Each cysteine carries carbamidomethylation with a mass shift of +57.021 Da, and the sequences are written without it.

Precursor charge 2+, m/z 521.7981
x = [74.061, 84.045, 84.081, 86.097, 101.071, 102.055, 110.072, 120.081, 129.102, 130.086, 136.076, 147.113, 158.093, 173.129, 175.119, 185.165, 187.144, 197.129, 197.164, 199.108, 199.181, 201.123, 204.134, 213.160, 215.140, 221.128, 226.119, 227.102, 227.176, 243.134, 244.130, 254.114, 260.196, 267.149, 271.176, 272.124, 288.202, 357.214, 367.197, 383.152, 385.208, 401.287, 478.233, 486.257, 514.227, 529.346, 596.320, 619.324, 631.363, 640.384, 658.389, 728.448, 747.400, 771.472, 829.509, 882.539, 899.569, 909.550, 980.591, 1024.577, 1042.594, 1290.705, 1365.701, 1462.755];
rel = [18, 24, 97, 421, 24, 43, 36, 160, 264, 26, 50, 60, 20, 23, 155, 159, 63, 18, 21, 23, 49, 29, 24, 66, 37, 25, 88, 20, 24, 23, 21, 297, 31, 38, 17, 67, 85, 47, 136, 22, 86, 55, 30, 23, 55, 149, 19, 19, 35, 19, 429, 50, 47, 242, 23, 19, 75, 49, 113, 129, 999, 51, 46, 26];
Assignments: 175.119 [y1 +R] | 288.202 [y2 +L] | 401.287 [y3 +L] | 529.346 [y4 +Q] | 658.389 [y5 +E] | 771.472 [y6 +L] | 899.569 [y7 +K] | 272.124 [b2 +(fo)-DK] | 385.208 [b3 +L] | 158.093 [y1-NH3] | 271.176 [y2-NH3] | 882.539 [y7-NH3] | 254.114 [b2-H2O] | 367.197 [b3-H2O] | 244.130 [a2] | 357.214 [a3] | 1042.594 [p] | 199.181 [int(LL-CO)] | 215.140 [int(LE-CO)] | 227.176 [int(LL)] | 243.134 [int(LE)] | 84.045 [imm. E-H2O] | 84.081 [imm. K-NH3] | 86.097 [imm. L/I] | 101.071 [imm. Q] | 102.055 [imm. E]
Best candidate: (fo)-DKLEQLLR
Posterior probability: 85%
Mods: formylation on the N-terminus
Elemental formula: C45H79N13O15
Theoretical neutral mass: 1041.5819 Da
Precursor mass error: -0.2 ppm
Protein match: Sucrose-phosphate synthase 1 (SPS1, Q94BT0)
Residues: 344-351
Taxon: Arabidopsis thaliana
Measured neutral mass: 1041.582 Da

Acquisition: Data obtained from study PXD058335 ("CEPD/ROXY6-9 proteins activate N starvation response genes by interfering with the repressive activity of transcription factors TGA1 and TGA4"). Taxonomy: Arabidopsis thaliana. The sample: strain: Col-0; material: root; treatment: biotin 150 µM, 1 h; extract: streptavidin pull-down of biotinylated proteins. Protease used: trypsin. Instrument of acquisition: Q Exactive HF. These are deconvoluted peaks, so an ion of higher charge, the precursor included, can appear at its 1+ m/z.